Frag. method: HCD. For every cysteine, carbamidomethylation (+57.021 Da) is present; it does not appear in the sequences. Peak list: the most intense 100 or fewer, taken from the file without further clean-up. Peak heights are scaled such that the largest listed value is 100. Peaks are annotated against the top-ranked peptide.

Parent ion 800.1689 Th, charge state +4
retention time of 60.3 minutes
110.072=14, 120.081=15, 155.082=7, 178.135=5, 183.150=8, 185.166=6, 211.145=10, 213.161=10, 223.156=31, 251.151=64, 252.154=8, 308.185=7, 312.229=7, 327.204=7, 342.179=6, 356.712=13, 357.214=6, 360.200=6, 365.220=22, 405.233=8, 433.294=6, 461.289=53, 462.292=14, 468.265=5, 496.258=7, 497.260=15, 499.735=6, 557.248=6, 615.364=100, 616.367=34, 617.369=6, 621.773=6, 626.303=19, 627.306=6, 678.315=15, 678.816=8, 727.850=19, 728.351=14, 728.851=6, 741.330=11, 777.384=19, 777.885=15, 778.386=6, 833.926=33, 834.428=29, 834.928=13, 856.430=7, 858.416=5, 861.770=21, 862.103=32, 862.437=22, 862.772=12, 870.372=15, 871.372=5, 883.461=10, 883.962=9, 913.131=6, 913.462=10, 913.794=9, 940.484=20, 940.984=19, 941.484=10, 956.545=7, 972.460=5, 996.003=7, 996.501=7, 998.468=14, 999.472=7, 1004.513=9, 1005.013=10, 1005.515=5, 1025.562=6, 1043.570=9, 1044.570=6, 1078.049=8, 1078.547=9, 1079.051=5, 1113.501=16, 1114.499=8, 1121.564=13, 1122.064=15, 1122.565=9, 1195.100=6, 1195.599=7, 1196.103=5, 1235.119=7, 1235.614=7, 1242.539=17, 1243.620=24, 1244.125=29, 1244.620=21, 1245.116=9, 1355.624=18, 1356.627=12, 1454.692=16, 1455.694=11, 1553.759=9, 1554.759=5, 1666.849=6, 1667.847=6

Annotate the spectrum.
360.200  y(3) +NAR
497.260  y(4) +H
626.303  y(5) +E
741.330  y(6) +D
870.372  y(7) +E
998.468  y(8) +K
499.735  y(8)++
1113.501  y(9) +D
557.248  y(9)++
1242.539  y(10) +E
621.773  y(10)++
1355.624  y(11) +L
678.315  y(11)++
1454.692  y(12) +V
727.850  y(12)++
1553.759  y(13) +V
777.384  y(13)++
1666.849  y(14) +L
833.926  y(14)++
883.461  y(15)++ +V
940.484  y(16)++ +N
1004.513  y(17)++ +Q
1078.049  y(18)++ +F
1121.564  y(19)++ +S
1195.100  y(20)++ +F
1243.620  y(21)++ +P
861.770  y(22)+++ +P
913.131  y(24)+++ +PG
251.151  b(2) +HL
461.289  b(4) +PL
615.364  b(6) +PG
308.185  b(6)++
356.712  b(7)++ +P
956.545  b(9) +PF
1043.570  b(10) +S
996.003  y(17)-NH3++
1235.119  y(21)-NH3++
1025.562  b(10)-H2O
223.156  a(2)
433.294  a(4)
155.082  int. PG
183.150  int. LP-CO
185.166  int. VL-CO
211.145  int. LP
213.161  int. VL
312.229  int. VLV
327.204  int. NVL
342.179  int. QNV
365.220  int. PLPG
496.258  int. PGPPF
110.072  imm. H
120.081  imm. F
252.154  b(2) iso1
357.214  b(7)++ iso1
462.292  b(4) iso1
616.367  b(6) iso1
617.369  b(6) iso2
627.306  y(5) iso1
678.816  y(11)++ iso1
728.351  y(12)++ iso1
728.851  y(12)++ iso2
777.885  y(13)++ iso1
778.386  y(13)++ iso2
834.428  y(14)++ iso1
834.928  y(14)++ iso2
862.103  y(22)+++ iso1
862.437  y(22)+++ iso2
862.772  y(22)+++ iso3
871.372  y(7) iso1
883.962  y(15)++ iso1
913.462  y(24)+++ iso1
913.794  y(24)+++ iso2
940.984  y(16)++ iso1
941.484  y(16)++ iso2
996.501  y(17)-NH3++ iso1
999.472  y(8) iso1
1005.013  y(17)++ iso1
1005.515  y(17)++ iso2
1044.570  b(10) iso1
1078.547  y(18)++ iso1
1079.051  y(18)++ iso2
1114.499  y(9) iso1
1122.064  y(19)++ iso1
1122.565  y(19)++ iso2
1195.599  y(20)++ iso1
1196.103  y(20)++ iso2
1235.614  y(21)-NH3++ iso1
1244.125  y(21)++ iso1
1244.620  y(21)++ iso2
1245.116  y(21)++ iso3
1356.627  y(11) iso1
1455.694  y(12) iso1
1554.759  y(13) iso1
1667.847  y(14) iso1

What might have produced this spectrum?
* HLPLPGPPFSFQNVLVVLEDKEDEHNAR (confident)